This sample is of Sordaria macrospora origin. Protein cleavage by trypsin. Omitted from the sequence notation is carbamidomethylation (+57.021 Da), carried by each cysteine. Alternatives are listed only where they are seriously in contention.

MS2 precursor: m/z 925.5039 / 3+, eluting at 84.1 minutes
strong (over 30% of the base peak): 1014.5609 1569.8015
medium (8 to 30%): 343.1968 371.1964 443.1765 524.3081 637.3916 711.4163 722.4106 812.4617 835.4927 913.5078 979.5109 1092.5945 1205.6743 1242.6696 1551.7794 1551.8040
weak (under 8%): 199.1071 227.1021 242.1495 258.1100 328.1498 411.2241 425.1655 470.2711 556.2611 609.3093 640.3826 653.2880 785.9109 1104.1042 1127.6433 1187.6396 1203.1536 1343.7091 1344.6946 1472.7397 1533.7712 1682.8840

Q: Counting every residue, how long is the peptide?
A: It contains 27 residues.

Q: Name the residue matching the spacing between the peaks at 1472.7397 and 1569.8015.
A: Gap 97.0618: proline (P), residue mass 97.0528.

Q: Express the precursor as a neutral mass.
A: The expression (m/z − 1.00728) × 3 evaluates to 2773.490 Da.

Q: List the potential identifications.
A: LAGEPTPIAELLPETDLTTTAAVVSHK (very high, 99%)

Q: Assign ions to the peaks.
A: int PT = 199.1071; int EP = 227.1021; b3 = 242.1495; int AGE = 258.1100; int EPT = 328.1498; a4 = 343.1968; b4 = 371.1964; int PIAE = 411.2241; int PETD = 443.1765; y4 = 470.2711; int PIAEL = 524.3081; int PETDL = 556.2611; int PIAELL = 637.3916; y6 = 640.3826; y7 = 711.4163; y8 = 812.4617; y9 = 913.5078; b10 = 979.5109; y10 = 1014.5609; b11 = 1092.5945; y11 = 1127.6433; b12 = 1205.6743; y12 = 1242.6696; y13 = 1343.7091; y14 = 1472.7397; y15-H2O = 1551.8040; y15 = 1569.8015; y16 = 1682.8840